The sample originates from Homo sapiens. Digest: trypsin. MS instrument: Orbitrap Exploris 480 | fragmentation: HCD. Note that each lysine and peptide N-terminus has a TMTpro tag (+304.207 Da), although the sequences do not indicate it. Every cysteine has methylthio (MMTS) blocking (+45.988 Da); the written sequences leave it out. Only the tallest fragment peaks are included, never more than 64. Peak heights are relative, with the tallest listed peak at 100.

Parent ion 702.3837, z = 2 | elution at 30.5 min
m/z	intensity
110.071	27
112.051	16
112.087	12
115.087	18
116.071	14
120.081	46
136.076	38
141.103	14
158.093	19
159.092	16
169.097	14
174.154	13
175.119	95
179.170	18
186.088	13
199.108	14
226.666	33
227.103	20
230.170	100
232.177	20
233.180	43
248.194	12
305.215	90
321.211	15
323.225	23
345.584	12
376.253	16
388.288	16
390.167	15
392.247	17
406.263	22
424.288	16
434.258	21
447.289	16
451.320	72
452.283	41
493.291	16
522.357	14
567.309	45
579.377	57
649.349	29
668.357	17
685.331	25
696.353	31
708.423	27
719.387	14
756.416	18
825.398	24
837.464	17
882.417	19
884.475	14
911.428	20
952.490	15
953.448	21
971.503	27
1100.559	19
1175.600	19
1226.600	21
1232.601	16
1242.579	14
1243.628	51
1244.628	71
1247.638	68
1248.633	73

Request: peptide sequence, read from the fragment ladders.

The neutral mass is 1402.753 Da for the 2+ precursor at m/z 702.3837.

y ladder (C-terminus first), start = water + proton (19.018):
y1 451.320: +432.302 = K(+304.21)
y2 522.357: +71.037 = A
y3 579.377: +57.020 = G
y4 708.423: +129.046 = E
y5 837.464: +129.041 = E
y6 952.490: +115.026 = D
Delta (MH+ - last y): 451.27 = F with the terminal +304.21

b-ion series, N-terminus onward, starting at 1.007 (a proton):
b1 452.283: +451.276 = F with the terminal +304.21
b2 567.309: +115.026 = D
b3 696.353: +129.044 = E
b4 825.398: +129.045 = E
b5 882.417: +57.019 = G
b6 953.448: +71.031 = A
Gap from the last b ion to MH+ - H2O: 432.30 = K(+304.21)

Calculated mass 1402.759 Da; matched peptide FDEEGAK.

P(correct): 0.99
Fragment annotation: Imm-F at 120.081, cleaved tag at 305.215, a(1) at 424.288, y(1) at 451.320, b(1) at 452.283, y(2) at 522.357, b(2) at 567.309, y(3) at 579.377, a(3) at 668.357, b(3) at 696.353, y(4) at 708.423, b(4) at 825.398, y(5) at 837.464, b(5) at 882.417, y(6) at 952.490, b(6) at 953.448